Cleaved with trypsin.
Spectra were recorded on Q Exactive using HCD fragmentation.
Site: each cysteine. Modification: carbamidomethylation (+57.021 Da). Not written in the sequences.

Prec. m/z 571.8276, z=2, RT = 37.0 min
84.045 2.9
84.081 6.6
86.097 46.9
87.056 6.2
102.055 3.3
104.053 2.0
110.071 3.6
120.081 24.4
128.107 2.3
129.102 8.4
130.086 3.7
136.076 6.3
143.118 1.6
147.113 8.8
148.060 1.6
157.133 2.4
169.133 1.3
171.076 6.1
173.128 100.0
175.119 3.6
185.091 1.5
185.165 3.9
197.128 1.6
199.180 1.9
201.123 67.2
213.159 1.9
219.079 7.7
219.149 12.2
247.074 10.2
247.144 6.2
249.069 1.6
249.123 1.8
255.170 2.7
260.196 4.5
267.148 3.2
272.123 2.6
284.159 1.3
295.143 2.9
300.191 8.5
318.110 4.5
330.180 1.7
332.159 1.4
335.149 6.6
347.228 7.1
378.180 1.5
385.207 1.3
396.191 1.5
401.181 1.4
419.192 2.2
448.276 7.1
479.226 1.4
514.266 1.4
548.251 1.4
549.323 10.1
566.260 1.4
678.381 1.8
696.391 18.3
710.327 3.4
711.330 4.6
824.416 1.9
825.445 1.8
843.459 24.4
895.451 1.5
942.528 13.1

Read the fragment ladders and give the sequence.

Precursor at m/z 571.8276 and 2+, hence neutral mass 1141.641 Da.

y-ion series, C-terminus onward, starting at 19.018 (water plus a proton):
y1 147.113: +128.095 = K
y2 260.196: +113.083 = L/I
y3 347.228: +87.032 = S
y4 448.276: +101.048 = T
y5 549.323: +101.047 = T
y6 696.391: +147.068 = F
y7 843.459: +147.068 = F
y8 942.528: +99.069 = V
Between the last y ion and the whole peptide (MH+): 200.12 = tentatively L/I + S, or T + V, order unknown

b ions read from the N-terminal end; the starting point is a proton (1.007):
b2 201.123: +200.116 = tentatively L/I + S, or T + V, order unknown
b3 300.191: +99.068 = V

Result: [200.116]VFFTTSLK, incomplete where a mass is shown. Leu and Ile weigh the same, so both are written L.

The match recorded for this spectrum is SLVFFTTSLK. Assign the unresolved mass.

Gap 200.116 -> SL (200.116)
Whole peptide: calculated 1141.638 Da, measured 1141.641.

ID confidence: 0.99
Assignments:
84.08: imm K-NH3
86.10: imm L/I
120.08: imm F
129.10: y1-H2O
130.09: y1-NH3
147.11: y1
173.13: a2
185.17: LV-CO internal
201.12: b2
213.16: LV internal
219.15: VF-CO internal
247.14: VF internal
249.12: FT internal
260.20: y2
267.15: FF-CO internal
295.14: FF internal
300.19: b3
347.23: y3
378.18: FFT-H2O internal
396.19: FFT internal
448.28: y4
549.32: y5
678.38: y6-H2O
696.39: y6
825.45: y7-H2O
843.46: y7
942.53: y8